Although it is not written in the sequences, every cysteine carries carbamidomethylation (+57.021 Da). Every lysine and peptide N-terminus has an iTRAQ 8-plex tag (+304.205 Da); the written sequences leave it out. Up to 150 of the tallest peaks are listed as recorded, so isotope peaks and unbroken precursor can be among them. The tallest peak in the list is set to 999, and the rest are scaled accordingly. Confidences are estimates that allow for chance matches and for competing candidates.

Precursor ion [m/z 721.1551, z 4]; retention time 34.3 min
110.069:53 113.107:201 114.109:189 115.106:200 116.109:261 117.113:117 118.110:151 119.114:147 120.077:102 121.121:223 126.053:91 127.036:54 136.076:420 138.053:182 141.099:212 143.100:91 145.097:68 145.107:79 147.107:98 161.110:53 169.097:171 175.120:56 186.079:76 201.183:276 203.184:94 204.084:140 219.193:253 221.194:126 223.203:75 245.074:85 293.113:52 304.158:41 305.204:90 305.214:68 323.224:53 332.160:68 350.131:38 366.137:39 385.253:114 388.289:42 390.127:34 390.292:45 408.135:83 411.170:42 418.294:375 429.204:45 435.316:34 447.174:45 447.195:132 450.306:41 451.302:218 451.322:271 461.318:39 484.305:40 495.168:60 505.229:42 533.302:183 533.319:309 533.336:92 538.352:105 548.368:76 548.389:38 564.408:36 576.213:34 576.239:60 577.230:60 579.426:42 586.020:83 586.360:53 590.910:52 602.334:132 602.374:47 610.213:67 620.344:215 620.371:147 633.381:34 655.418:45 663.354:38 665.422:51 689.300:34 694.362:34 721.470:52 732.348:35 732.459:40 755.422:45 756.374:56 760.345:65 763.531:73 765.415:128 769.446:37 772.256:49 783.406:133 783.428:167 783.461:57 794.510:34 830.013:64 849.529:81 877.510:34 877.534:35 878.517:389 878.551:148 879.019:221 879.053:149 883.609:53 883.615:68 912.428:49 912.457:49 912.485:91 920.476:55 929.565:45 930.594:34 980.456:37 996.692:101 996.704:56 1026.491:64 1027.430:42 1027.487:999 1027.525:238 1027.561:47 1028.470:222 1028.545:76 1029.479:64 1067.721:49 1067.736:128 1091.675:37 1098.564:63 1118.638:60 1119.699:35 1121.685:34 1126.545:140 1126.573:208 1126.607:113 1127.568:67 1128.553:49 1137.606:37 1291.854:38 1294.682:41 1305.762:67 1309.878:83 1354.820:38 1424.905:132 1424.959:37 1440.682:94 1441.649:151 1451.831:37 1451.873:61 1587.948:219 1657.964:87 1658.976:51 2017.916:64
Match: IDSYEDVPAYDELALKK - very high
Mods: only the fixed ones
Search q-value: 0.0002
Organism: Arachis hypogaea
Order not shown by the fragments: none
What each peak is: 1027.487: b6, 136.076: Imm-Y, 878.517: y10 2+, 418.294: b1, 533.319: b2, 451.322: y1, 116.109: reporter ion, 121.121: reporter ion, 879.019: y10 2+ isotope, 1587.948: y8, 620.344: b3, 113.107: reporter ion, 115.106: reporter ion, 114.109: reporter ion, 783.428: b4, 118.110: reporter ion, 119.114: reporter ion, 1126.545: b7, 602.334: b3-H2O, 1424.905: y7, 765.415: b4-H2O, 1067.736: y4, 117.113: reporter ion, 586.020: y10 3+, 1309.878: y6, 332.160: internal PAY, 305.214: tag ion, 883.615: y2, 830.013: y9 2+, 1098.564: a7, 495.168: internal DSYE, 996.704: y3, 586.360: y10 3+ isotope, 590.910: y5 2+, 912.457: b5, 755.422: a4, 1291.854: y6-H2O, 350.131: internal AYD

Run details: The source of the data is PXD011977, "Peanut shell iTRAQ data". Taxon: Arachis hypogaea. Sample conditions: run type: fraction series; material: shell; extract: high-pH reversed-phase peptide fraction; itraq channels: mixed treatment conditions. Peptides were generated by digestion with trypsin. Instrument | TripleTOF 5600.